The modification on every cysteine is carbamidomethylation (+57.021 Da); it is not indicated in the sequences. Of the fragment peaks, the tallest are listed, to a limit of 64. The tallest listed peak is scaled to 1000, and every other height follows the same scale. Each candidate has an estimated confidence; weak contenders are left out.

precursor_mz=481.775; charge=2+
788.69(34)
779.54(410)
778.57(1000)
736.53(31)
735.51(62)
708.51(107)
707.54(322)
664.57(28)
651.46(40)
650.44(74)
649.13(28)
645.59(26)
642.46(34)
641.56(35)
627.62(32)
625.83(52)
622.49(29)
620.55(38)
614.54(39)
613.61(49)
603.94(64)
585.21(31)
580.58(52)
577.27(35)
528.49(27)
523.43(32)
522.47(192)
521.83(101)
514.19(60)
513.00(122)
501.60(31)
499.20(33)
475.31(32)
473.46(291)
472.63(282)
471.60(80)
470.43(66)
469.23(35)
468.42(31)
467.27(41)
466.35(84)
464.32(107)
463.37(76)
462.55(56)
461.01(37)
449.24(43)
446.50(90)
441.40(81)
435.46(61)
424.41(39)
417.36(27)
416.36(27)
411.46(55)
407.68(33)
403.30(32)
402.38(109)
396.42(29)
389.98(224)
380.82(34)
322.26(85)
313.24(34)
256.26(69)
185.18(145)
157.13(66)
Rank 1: ALAGQSLFR
Confidence: 0.99
Mods: none; Elemental formula: C43H71N13O12; Calculated monoisotopic mass: 961.5345 Da; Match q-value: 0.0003; Organism: Selaginella moellendorffii; Precursor neutral mass: 961.535 Da
Interpreted peaks: y2 at 322.26, y3 at 435.46, y4 at 522.47, y5 at 650.44, y6 at 707.54, y7 at 778.57, y7^2+ at 389.98, y8^2+ at 446.50, b2 at 185.18, b3 at 256.26, b4 at 313.24, b5 at 441.40, b6 at 528.49, b7 at 641.56, prec-H2O^2+ at 472.63, y4 isotope at 523.43, y5 isotope at 651.46, y6 isotope at 708.51, y7 isotope at 779.54

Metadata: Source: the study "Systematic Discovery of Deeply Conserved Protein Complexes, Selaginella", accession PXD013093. Organism of origin: Selaginella moellendorffii. Experimental condition: run type: fraction series; material: green tissue; extract: native protein extract, size exclusion chromatography; fraction: SEC fraction 30. The proteins had been digested by trypsin. MS instrument: Orbitrap Fusion Lumos. Fragment masses are of low resolution, good to about 0.5 m/z.